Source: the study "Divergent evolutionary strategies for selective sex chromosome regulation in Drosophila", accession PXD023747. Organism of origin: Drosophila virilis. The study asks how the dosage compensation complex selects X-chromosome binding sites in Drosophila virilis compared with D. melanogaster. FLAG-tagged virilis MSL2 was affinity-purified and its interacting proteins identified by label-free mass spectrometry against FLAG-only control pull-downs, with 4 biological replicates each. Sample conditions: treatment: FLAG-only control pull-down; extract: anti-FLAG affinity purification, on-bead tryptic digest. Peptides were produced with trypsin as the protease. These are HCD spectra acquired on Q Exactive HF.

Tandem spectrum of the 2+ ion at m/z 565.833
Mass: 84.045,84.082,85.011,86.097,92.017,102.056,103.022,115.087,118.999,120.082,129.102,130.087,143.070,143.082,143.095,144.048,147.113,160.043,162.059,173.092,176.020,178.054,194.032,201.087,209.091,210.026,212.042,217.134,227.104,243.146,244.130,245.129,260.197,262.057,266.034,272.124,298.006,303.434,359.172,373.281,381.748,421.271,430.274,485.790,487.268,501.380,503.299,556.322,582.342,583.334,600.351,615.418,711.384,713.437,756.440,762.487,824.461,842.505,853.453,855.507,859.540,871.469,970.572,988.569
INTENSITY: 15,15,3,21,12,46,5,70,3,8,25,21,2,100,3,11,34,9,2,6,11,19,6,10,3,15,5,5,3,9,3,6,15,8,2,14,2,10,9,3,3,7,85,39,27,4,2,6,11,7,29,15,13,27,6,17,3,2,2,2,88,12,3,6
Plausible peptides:
1. AAEPFNKIIK (0.99)
Mods: none; Theoretical neutral mass: 1129.6495 Da; Intensity explained: 80%; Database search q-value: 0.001; Taxon: Drosophila virilis; Stretches of unproven order: none
Peaks accounted for:
m/z 84.045: imm(E-H2O)
m/z 84.082: imm(K-NH3)
m/z 86.097: imm(L/I)
m/z 102.056: imm(E)
m/z 115.087: a2
m/z 120.082: imm(F)
m/z 129.102: y1-H2O
m/z 130.087: y1-NH3
m/z 143.082: b2
m/z 147.113: y1
m/z 173.092: int. AE-CO
m/z 201.087: int. AE
m/z 209.091: int. EP-H2O
m/z 217.134: int. PF-CO
m/z 227.104: int. EP
m/z 243.146: int. NK
m/z 244.130: a3
m/z 245.129: int. PF
m/z 260.197: y2
m/z 272.124: b3
m/z 359.172: int. PFN
m/z 373.281: y3
m/z 381.748: y6^2+
m/z 430.274: y7^2+
m/z 485.790: y8-H2O^2+
m/z 487.268: int. PFNK
m/z 501.380: y4
m/z 503.299: int. FNKI
m/z 600.351: int. PFNKI
m/z 615.418: y5
m/z 713.437: int. PFNKII
m/z 762.487: y6
m/z 853.453: b8-H2O
m/z 859.540: y7
m/z 871.469: b8
m/z 970.572: y8-H2O